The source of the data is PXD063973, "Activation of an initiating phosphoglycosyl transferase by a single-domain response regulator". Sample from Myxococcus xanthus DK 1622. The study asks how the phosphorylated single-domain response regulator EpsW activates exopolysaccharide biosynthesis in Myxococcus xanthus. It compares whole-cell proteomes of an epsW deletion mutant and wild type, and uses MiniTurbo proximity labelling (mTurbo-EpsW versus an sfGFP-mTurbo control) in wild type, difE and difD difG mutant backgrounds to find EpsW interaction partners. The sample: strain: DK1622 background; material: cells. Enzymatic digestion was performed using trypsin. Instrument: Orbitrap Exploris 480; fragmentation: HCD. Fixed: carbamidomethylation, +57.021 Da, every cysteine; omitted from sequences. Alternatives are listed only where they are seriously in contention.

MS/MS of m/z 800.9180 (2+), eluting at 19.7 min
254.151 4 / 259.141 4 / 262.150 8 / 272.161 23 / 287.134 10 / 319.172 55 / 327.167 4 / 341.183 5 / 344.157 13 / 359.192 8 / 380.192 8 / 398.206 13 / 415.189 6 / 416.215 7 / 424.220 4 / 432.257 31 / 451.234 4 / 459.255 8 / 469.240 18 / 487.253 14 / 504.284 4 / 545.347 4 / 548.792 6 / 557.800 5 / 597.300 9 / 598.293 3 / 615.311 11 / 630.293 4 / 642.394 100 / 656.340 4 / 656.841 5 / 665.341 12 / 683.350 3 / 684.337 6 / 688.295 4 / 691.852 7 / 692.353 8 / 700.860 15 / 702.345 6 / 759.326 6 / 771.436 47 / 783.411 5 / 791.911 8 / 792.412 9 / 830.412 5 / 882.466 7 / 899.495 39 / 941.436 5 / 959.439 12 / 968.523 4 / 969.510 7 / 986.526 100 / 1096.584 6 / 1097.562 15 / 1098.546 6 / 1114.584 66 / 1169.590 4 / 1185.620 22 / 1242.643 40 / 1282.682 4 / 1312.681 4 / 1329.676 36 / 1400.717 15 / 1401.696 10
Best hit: SLASGAQSQEPILGSR
Conf.: 0.99
Other contenders: -
Explained intensity: 91% | Species: Myxococcus xanthus | Measured neutral mass: 1599.821 Da
Assignments:
254.151 4 [b3-H2O] / 259.141 4 [unknown] / 262.150 8 [y2] / 272.161 23 [b3] / 287.134 10 [internal AQS] / 319.172 55 [y3] / 327.167 4 [unknown] / 341.183 5 [b4-H2O] / 344.157 13 [internal QSQ] / 359.192 8 [b4] / 380.192 8 [unknown] / 398.206 13 [b5-H2O] / 415.189 6 [unknown] / 416.215 7 [b5] / 424.220 4 [unknown] / 432.257 31 [y4] / 451.234 4 [unknown] / 459.255 8 [a6] / 469.240 18 [b6-H2O] / 487.253 14 [b6] / 504.284 4 [unknown] / 545.347 4 [y5] / 548.792 6 [y10-H2O++] / 557.800 5 [y10++] / 597.300 9 [b7-H2O] / 598.293 3 [unknown] / 615.311 11 [b7] / 630.293 4 [unknown] / 642.394 100 [y6] / 656.340 4 [y13-H2O++] / 656.841 5 [y13-H2O++ isotope] / 665.341 12 [y13++] / 683.350 3 [unknown] / 684.337 6 [b8-H2O] / 688.295 4 [unknown] / 691.852 7 [y14-H2O++] / 692.353 8 [y14-NH3++] / 700.860 15 [y14++] / 702.345 6 [b8] / 759.326 6 [unknown] / 771.436 47 [y7] / 783.411 5 [unknown] / 791.911 8 [parent-H2O++] / 792.412 9 [parent-NH3++] / 830.412 5 [unknown] / 882.466 7 [y8-NH3] / 899.495 39 [y8] / 941.436 5 [b10-H2O] / 959.439 12 [b10] / 968.523 4 [y9-H2O] / 969.510 7 [y9-NH3] / 986.526 100 [y9] / 1096.584 6 [y10-H2O] / 1097.562 15 [y10-NH3] / 1098.546 6 [unknown] / 1114.584 66 [y10] / 1169.590 4 [b12] / 1185.620 22 [y11] / 1242.643 40 [y12] / 1282.682 4 [unknown] / 1312.681 4 [unknown] / 1329.676 36 [y13] / 1400.717 15 [y14] / 1401.696 10 [unknown]